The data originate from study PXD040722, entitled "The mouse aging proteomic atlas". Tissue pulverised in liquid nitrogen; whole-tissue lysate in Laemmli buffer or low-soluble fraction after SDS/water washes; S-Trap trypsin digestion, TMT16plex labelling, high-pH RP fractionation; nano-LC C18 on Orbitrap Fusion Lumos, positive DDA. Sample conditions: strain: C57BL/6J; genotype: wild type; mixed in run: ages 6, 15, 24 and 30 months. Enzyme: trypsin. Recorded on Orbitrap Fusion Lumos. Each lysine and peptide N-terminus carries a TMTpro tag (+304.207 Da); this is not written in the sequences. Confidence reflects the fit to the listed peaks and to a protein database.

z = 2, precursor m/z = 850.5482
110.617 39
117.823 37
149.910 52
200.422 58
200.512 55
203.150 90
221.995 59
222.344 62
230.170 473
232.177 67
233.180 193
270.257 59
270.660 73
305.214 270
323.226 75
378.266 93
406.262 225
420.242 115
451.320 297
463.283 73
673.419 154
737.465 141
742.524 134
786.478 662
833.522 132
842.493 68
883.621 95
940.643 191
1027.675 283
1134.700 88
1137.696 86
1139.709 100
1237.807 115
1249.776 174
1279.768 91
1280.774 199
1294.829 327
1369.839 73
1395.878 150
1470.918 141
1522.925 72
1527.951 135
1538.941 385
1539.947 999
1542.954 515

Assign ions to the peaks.
| m/z | ion |
|---|---|
| 305.214 | tag ion |
| 378.266 | a1 |
| 406.262 | b1 |
| 451.320 | y1 |
| 463.283 | b2 |
| 673.419 | b4 |
| 883.621 | y2 |
| 940.643 | y3 |
| 1027.675 | y4 |
| 1237.807 | y6 |
| 1249.776 | b7 |
| 1294.829 | y7 |

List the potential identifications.
  TGPLSGKK 99%